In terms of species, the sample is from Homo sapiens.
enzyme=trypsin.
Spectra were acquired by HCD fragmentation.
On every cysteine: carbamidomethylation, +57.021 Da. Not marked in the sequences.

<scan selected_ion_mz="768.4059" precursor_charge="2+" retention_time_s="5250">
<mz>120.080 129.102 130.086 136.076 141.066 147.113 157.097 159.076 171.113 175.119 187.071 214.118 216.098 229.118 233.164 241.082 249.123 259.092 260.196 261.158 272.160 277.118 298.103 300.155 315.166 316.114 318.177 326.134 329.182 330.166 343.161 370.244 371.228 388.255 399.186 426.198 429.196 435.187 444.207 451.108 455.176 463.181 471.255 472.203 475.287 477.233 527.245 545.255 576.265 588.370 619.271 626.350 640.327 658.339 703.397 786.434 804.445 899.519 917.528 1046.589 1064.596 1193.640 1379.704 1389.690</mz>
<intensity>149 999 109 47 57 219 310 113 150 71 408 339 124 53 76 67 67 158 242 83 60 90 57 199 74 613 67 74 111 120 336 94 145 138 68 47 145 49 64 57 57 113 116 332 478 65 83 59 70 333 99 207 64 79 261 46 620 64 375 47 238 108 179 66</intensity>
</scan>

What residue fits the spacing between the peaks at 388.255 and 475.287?
gap=87.032; residue=serine (S); residue mass=87.032

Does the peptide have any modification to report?
Yes, record carbamylation on the N-terminus.

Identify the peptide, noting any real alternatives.
[+43.0058]-IGEEFLTDLSQLK, very high, 99%

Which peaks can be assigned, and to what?
y1 147.113; y2 260.196; y3 388.255; y4 475.287; y5 588.370; y6 703.397; y7 804.445; y8 917.528; y9 1064.596; y10 1193.640; y12 1379.704; b1 157.097; b2 214.118; b3 343.161; b4 472.203; b5 619.271; b12 1389.690; y1-17 130.086; y3-18 370.244; y3-17 371.228; y7-18 786.434; y8-18 899.519; y9-18 1046.589; a1 129.102; a3 315.166; a4 444.207; int(GE-28) 159.076; int(GE) 187.071; int(SQ) 216.098; int(DL) 229.118; int(FL-28) 233.164; int(EE-18) 241.082; int(EF-28) 249.123; int(EE) 259.092; int(FL) 261.158; int(EF) 277.118; int(GEE-18) 298.103; int(GEE) 316.114; int(LSQ) 329.182; int(LTD) 330.166; int(GEEF) 463.181; int(FLTD) 477.233; imm F 120.080

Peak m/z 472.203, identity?
Peak m/z 472.203 -> b4: the first 4 residues (IGEE), charge 1+.

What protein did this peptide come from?
Glycogen phosphorylase, brain form (PYGB, P11216), residues 508 to 520.